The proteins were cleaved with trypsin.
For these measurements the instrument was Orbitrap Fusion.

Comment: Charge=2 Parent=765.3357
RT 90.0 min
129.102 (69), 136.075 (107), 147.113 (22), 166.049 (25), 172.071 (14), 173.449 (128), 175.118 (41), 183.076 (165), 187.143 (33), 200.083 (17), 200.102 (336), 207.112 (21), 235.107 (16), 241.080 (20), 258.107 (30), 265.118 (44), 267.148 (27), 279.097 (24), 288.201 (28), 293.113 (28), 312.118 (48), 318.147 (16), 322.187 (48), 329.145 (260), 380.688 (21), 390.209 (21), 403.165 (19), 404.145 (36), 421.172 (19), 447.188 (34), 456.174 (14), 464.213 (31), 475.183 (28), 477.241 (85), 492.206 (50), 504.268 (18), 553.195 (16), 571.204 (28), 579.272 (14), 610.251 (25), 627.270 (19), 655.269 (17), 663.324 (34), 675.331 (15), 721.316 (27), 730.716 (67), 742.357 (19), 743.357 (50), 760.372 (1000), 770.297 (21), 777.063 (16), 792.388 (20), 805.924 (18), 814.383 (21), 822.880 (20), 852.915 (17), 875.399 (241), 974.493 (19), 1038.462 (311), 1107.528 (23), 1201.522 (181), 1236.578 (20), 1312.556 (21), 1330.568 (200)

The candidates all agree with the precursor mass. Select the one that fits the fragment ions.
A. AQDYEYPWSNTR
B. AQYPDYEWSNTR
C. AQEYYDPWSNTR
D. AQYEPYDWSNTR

C fits best. b and y ion matches: 9 for A, 6 for B, 15 for C and 8 for D.

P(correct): 99%
Fragment annotation: [(136.075, "Y immonium"), (175.118, "y1+"), (183.076, "b2-NH3+"), (200.102, "b2+"), (258.107, "internal QE"), (265.118, "internal EY-CO"), (279.097, "internal YD"), (293.113, "internal EY"), (312.118, "b3-NH3+"), (329.145, "b3+"), (380.688, "y6++"), (390.209, "y3+"), (421.172, "internal QEY"), (456.174, "internal EYY"), (464.213, "a4+"), (475.183, "b4-NH3+"), (477.241, "y4+"), (492.206, "b4+"), (571.204, "internal EYYD"), (655.269, "b5+"), (663.324, "y5+"), (742.357, "y6-H2O+"), (760.372, "y6+"), (770.297, "b6+"), (875.399, "y7+"), (1038.462, "y8+"), (1201.522, "y9+"), (1312.556, "y10-H2O+"), (1330.568, "y10+")]